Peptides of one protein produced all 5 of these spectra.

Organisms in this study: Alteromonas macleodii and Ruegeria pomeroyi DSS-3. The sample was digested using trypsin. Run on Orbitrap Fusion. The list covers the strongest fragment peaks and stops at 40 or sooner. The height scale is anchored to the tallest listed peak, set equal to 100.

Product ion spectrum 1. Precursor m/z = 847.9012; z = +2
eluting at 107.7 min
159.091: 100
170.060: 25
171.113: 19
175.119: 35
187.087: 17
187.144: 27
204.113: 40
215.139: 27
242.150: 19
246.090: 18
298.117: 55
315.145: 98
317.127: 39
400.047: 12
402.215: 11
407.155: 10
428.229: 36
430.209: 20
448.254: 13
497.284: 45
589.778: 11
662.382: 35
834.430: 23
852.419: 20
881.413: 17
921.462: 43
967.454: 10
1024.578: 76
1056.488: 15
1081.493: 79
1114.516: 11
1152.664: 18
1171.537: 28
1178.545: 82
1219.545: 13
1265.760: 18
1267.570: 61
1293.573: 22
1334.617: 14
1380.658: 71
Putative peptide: WQLWC(cam)SGDTLTATR (high)
Explained peaks: y(1) at 175.119, y(4) at 448.254, y(6) at 662.382, y(8) at 834.430, y(9) at 921.462, y(10) at 1081.493, y(11) at 1267.570, y(12) at 1380.658, b(2) at 315.145, b(3) at 428.229, b(2)-17 at 298.117, int. TL-28 at 187.144, int. TL at 215.139, int. QL at 242.150, immonium W at 159.091
Probably mixed in: GGMAILKPLLAETGAPR, 2+, precursor 847.98. Ions: b(3) at 246.090, b(4) at 317.127, b(5) at 430.209, y(10) at 1024.578, y(11) at 1152.664, y(12) at 1265.760

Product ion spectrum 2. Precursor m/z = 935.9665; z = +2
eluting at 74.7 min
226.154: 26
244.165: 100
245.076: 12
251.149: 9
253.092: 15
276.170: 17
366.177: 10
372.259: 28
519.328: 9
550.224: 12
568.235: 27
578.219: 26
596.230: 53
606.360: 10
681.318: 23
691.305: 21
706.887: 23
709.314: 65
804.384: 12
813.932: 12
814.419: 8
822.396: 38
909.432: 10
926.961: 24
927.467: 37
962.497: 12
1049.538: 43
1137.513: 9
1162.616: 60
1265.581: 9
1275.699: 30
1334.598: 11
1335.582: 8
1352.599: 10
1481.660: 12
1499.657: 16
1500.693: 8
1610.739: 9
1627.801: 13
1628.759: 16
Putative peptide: EDVDHLLSNNQSFKPK (high)
Explained peaks: y(2) at 244.165, y(3) at 372.259, y(4) at 519.328, y(5) at 606.360, y(8) at 962.497, y(9) at 1049.538, y(10) at 1162.616, y(11) at 1275.699, y(12)^2+ at 706.887, y(14)^2+ at 813.932, b(2) at 245.076, b(5) at 596.230, b(6) at 709.314, b(7) at 822.396, b(8) at 909.432, b(10) at 1137.513, b(11) at 1265.581, b(12) at 1352.599, b(13) at 1499.657, y(2)-18 at 226.154, b(5)-18 at 578.219, b(6)-18 at 691.305, b(7)-18 at 804.384, b(12)-18 at 1334.598, b(12)-17 at 1335.582, b(13)-18 at 1481.660, b(14)-17 at 1610.739, a(5) at 568.235, a(6) at 681.318, precursor-18^2+ at 926.961, int. HL at 251.149, int. DH at 253.092, int. FK at 276.170, int. DHL at 366.177, precursor-18^2+ 13C at 927.467

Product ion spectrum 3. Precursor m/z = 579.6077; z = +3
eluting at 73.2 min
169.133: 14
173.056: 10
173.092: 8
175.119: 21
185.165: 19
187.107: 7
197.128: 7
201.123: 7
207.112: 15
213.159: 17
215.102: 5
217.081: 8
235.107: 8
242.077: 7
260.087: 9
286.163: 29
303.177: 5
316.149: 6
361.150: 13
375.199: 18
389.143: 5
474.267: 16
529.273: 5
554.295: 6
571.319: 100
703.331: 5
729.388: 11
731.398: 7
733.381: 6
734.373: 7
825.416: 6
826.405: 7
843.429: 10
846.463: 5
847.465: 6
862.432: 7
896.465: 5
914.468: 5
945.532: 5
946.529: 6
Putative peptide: GDSFTDVTANGTPVAER (high)
Explained peaks: y(1) at 175.119, y(3) at 375.199, y(4) at 474.267, y(5) at 571.319, y(5)^2+ at 286.163, y(7) at 729.388, y(8) at 843.429, y(9) at 914.468, b(2) at 173.056, b(3) at 260.087, y(5)-17 at 554.295, y(8)-18 at 825.416, y(8)-17 at 826.405, y(9)-18 at 896.465, b(3)-18 at 242.077, b(4)-18 at 389.143, int. PV-28 at 169.133, int. TA at 173.092, int. DV-28 at 187.107, int. PV at 197.128, int. VT at 201.123, int. SF-28 at 207.112, int. DV at 215.102, int. TD at 217.081, int. SF at 235.107, int. TDV at 316.149

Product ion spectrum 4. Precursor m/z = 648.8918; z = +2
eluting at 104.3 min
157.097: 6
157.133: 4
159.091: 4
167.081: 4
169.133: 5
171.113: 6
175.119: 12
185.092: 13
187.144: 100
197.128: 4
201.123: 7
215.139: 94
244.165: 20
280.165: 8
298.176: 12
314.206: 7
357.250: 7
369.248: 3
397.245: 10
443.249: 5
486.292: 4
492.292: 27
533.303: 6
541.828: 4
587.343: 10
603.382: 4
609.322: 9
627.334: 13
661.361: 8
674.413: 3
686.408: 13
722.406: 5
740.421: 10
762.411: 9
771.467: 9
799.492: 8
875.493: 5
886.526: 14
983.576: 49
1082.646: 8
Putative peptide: TIVPSIVTELPK (high)
Explained peaks: y(2) at 244.165, y(3) at 357.250, y(4) at 486.292, y(5) at 587.343, y(6) at 686.408, y(7) at 799.492, y(8) at 886.526, y(9) at 983.576, y(9)^2+ at 492.292, y(10) at 1082.646, y(10)^2+ at 541.828, b(2) at 215.139, b(3) at 314.206, b(2)-18 at 197.128, a(2) at 187.144, int. PS-28 at 157.097, int. PS-18 at 167.081, int. PS at 185.092, int. SI at 201.123, int. PSI-18 at 280.165, int. PSI at 298.176, int. IVPS at 397.245, int. IVTE at 443.249, int. PSIVTE at 627.334

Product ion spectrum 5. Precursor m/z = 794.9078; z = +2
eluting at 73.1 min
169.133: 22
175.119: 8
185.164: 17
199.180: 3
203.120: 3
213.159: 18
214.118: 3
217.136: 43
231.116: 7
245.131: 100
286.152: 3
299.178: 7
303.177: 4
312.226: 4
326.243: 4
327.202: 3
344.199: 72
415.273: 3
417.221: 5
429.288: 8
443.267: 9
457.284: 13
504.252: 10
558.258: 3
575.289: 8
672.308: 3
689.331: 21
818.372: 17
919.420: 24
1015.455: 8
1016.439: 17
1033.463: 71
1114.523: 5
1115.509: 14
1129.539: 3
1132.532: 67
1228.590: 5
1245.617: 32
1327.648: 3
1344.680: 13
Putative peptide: LMVIVNTENASNQR (high)
Explained peaks: y(1) at 175.119, y(2) at 303.177, y(3) at 417.221, y(4) at 504.252, y(5) at 575.289, y(6) at 689.331, y(7) at 818.372, y(8) at 919.420, y(9) at 1033.463, y(10) at 1132.532, y(11) at 1245.617, y(12) at 1344.680, b(2) at 245.131, b(3) at 344.199, b(4) at 457.284, y(2)-17 at 286.152, y(5)-17 at 558.258, y(6)-17 at 672.308, y(9)-18 at 1015.455, y(9)-17 at 1016.439, y(10)-18 at 1114.523, y(10)-17 at 1115.509, y(11)-17 at 1228.590, y(12)-17 at 1327.648, a(2) at 217.136, a(4) at 429.288, int. VI-28 at 185.164, int. MV-28 at 203.120, int. VI at 213.159, int. VN at 214.118, int. MV at 231.116, int. VIV at 312.226, int. IVN at 327.202, int. MVIV at 443.267

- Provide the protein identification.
  BNR/Asp-box repeat domain protein (SPO2210, Q5LRB9, Ruegeria pomeroyi).

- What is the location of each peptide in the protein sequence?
  LMVIVNTENASNQR (101-114), GDSFTDVTANGTPVAER (406-422), WQLWCSGDTLTATR (423-436), EDVDHLLSNNQSFKPK (437-452), TIVPSIVTELPK (634-645).

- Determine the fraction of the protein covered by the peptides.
  Coverage: 73 of 716 residues, 10%.